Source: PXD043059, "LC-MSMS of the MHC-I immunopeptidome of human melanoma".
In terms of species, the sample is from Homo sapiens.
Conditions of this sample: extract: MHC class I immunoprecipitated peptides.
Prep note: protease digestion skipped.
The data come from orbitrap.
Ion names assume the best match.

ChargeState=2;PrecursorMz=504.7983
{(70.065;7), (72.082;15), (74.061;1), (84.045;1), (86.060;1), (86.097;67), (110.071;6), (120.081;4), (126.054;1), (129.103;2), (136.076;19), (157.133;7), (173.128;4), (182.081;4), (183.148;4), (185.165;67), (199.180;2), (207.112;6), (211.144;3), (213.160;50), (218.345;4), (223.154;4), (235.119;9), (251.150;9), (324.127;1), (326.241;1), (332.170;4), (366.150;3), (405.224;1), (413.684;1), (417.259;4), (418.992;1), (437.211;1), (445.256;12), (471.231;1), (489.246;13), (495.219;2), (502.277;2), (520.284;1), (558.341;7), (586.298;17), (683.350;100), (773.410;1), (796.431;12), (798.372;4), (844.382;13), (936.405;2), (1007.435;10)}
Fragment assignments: 70.065 [Imm-P], 72.082 [Imm-V], 86.097 [Imm-L/I], 110.071 [Imm-H], 136.076 [Imm-Y], 182.081 [y1], 183.148 [IP-CO internal], 185.165 [a2], 211.144 [IP internal], 213.160 [b2], 223.154 [HL-CO internal], 235.119 [PH internal], 251.150 [HL internal], 326.241 [b3], 332.170 [PPH internal], 405.224 [PHLG internal], 445.256 [IPPH internal], 471.231 [y4-H2O], 489.246 [y4], 502.277 [PPHLG internal], 586.298 [y5], 683.350 [y6], 796.431 [y7]
Best candidate: VIIPPHLGY [0.98]
Mods: none | Formula: C50H77N11O11 | Share of listed intensity explained: 83% | Bonds covered: 5 of 8 | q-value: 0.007 | Observed mass: 1007.582 Da | Residues whose order the peaks leave open: V1-I2, H6-G8